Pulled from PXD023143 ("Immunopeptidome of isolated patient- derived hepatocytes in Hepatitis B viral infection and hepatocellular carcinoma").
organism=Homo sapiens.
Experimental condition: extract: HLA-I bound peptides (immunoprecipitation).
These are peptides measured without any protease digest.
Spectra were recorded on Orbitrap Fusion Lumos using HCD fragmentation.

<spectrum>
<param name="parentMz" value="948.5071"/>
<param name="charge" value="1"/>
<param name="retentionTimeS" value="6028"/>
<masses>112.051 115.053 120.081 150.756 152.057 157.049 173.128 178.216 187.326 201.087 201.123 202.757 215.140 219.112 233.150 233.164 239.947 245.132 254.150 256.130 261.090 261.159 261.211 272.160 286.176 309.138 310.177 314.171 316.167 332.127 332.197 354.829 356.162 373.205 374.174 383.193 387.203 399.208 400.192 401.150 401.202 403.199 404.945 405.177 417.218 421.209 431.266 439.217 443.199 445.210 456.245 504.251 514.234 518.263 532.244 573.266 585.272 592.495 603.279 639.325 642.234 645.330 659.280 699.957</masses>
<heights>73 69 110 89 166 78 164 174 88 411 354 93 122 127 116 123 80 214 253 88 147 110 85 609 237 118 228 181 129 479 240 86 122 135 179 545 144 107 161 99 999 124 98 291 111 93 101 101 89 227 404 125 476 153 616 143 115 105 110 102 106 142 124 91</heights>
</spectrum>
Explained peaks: y2 at 233.150; b2 at 201.123; b3 at 272.160; b4 at 401.202; b5 at 532.244; b6 at 645.330; y2-H2O at 215.140; y3-H2O at 286.176; b4-H2O at 383.193; b5-H2O at 514.234; a2 at 173.128; a4 at 373.205; a5 at 504.251; int(LAE) at 314.171; int(MIA) at 316.167; int(AEM) at 332.127; int(EMI-H2O) at 356.162; int(EMI) at 374.174; int(MIAT) at 417.218; int(LAEM) at 445.210
Potential peptides: {"SLAEMIATL": 0.99}
Precursor error: +0.1 ppm; Share of listed intensity explained: 50%; Backbone bonds with an ion: 6 of 8; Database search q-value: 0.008; Source protein: Kinase D-interacting substrate of 220 kDa (KIDINS220, Q9ULH0); Organism: Homo sapiens; Observed mass: 947.500 Da; Order not fixed by the main ion series: S1-L2, T8-L9